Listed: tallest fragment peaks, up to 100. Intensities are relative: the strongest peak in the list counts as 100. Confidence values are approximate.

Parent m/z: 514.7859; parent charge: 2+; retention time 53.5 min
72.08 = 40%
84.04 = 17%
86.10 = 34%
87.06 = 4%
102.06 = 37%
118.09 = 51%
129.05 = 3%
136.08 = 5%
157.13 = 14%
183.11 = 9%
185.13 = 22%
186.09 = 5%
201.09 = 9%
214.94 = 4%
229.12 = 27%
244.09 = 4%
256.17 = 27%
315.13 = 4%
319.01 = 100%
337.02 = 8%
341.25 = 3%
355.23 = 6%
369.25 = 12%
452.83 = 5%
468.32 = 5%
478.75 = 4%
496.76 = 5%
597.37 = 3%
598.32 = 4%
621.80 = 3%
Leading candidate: LAALVENAEV, 99%
Formula: C45H77N11O16 | Matched intensity: 68% | Cleavages seen: 6 of 9 | Organism: Saccharomyces cerevisiae | Neutral mass: 1027.557 Da
Peak annotations: imm(V) 72.08, imm(E-H2O) 84.04, imm(L/I) 86.10, imm(N) 87.06, imm(E) 102.06, y1 118.09, a2 157.13, b2 185.13, internal-NA 186.09, internal-AE 201.09, y2-H2O 229.12, internal-EN 244.09, b3 256.17, internal-ENA 315.13, a4 341.25, internal-AALV 355.23, b4 369.25, b5 468.32, b6 597.37

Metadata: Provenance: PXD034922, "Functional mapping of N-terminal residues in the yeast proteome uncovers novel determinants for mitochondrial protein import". Sampled organism(s): Saccharomyces cerevisiae. Sample conditions: strain: BY4741; material: cells; genotype: MAK3-protein A tagged; treatment: bait Mak3p (NatC); extract: IgG affinity purification of translating ribosomes (sel-TRAP). Digested with trypsin. MS instrument: Q Exactive | fragmentation: HCD.